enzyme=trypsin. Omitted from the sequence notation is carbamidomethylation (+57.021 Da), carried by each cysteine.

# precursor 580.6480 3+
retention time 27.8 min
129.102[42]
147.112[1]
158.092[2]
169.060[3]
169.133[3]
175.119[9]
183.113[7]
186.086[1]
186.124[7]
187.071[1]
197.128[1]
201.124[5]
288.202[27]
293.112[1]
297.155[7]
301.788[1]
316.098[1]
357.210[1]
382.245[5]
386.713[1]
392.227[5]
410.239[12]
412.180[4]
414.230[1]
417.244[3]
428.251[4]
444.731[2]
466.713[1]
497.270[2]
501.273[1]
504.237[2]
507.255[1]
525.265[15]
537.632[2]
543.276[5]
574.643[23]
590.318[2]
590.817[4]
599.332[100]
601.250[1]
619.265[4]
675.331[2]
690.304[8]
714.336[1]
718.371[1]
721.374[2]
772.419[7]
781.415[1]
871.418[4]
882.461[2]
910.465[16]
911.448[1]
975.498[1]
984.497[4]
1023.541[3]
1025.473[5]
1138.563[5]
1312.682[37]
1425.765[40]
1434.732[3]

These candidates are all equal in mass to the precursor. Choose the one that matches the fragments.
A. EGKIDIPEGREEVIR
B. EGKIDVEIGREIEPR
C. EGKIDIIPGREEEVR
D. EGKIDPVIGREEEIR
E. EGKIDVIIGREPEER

It's D: EGKIDPVIGREEEIR. Series b and y, matched ions: 9 for A, 7 for B, 7 for C, 12 for D and 7 for E.

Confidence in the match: 99%
Annotated peaks: 599.332 y10^2, 1425.765 y12, 1312.682 y11, 288.202 y2, 574.643 precursor-H2O^3, 525.265 b5-H2O, 410.239 b4-H2O, 175.119 y1, 186.124 int GK, 297.155 b3-H2O, 543.276 b5, 428.251 b4, 871.418 y7-NH3, 590.817 y10-NH3^2, 1434.732 b13-H2O, 169.060 b2-H2O, 169.133 int PV-CO, 417.244 y3, 158.092 y1-NH3, 537.632 y14^3, 444.731 y7^2, 675.331 y5, 501.273 y8^2, 197.128 int PV, 187.071 b2, 357.210 int KID